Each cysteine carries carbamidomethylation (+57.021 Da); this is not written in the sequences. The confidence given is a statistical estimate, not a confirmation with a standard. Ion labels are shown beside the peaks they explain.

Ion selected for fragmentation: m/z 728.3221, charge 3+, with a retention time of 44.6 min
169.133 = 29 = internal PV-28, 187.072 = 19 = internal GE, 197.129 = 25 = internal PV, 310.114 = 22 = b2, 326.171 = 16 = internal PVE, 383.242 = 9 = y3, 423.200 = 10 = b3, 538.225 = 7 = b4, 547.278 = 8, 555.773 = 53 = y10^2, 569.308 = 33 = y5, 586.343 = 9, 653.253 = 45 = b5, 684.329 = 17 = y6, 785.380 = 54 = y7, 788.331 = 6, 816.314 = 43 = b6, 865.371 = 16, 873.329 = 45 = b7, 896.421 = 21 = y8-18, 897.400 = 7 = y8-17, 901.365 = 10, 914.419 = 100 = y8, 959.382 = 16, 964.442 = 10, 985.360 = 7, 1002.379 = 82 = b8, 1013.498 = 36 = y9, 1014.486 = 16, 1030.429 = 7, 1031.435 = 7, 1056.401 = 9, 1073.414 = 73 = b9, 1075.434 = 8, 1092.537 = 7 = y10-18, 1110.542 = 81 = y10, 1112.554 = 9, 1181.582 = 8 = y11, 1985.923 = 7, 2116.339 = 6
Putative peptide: [Carbamyl]-EHLDDYGEAPVETDGEHVK - 0.99
Modifications: carbamylation on the N-terminus; Calculated mass: 2181.9451 Da; Explained intensity: 85%; Backbone bonds with an ion: 14 of 18; Protein match: Ski-like protein (SKIL, P12757); Location: 52-70

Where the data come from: The sample comes from Homo sapiens. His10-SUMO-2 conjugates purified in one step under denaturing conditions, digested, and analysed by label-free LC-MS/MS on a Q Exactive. Recorded for this sample: strain: U2OS; treatment: hydroxyurea; time: 2 h; extract: His10-SUMO-2 conjugate purification (denaturing). Protein cleavage by trypsin. The data were collected using HCD fragmentation.